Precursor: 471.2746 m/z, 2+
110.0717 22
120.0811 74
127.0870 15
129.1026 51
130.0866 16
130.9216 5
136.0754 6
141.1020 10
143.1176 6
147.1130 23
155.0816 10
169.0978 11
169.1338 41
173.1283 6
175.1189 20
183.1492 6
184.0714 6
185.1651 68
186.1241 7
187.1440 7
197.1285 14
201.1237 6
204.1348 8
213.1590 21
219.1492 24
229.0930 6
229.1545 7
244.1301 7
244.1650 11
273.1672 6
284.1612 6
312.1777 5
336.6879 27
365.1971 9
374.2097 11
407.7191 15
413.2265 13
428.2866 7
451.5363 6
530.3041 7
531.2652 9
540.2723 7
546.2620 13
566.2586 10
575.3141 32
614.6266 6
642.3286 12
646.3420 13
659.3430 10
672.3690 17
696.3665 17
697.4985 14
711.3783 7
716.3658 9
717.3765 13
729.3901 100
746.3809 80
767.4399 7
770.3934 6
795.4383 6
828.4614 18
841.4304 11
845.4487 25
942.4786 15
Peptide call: IVGPGGSNIK - 99%
Modified residues: none
Calculated monoisotopic mass: 940.5342 Da
Precursor error: +0.5 ppm
Explained intensity: 37%
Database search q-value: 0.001
Protein match: Protein SCP160 (SCP160, P06105)
Species: Saccharomyces cerevisiae
Order not fixed by the main ion series: G5-I9
Fragment assignments:
ion	m/z
y1-H2O+	129.1026
y1-NH3+	130.0866
y1+	147.1130
a2+	185.1651
b2+	213.1590
y7++	336.6879
y8++	365.1971
y6+	575.3141
y7+	672.3690
y8-H2O+	711.3783
y8+	729.3901
a9+	767.4399
b9+	795.4383
y9+	828.4614

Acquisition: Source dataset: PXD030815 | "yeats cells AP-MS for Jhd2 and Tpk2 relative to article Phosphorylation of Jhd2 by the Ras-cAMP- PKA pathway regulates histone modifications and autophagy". Organism(s): Saccharomyces cerevisiae. Digested with trypsin. The mass spectrometer used was Q Exactive HF, with HCD as the fragmentation method.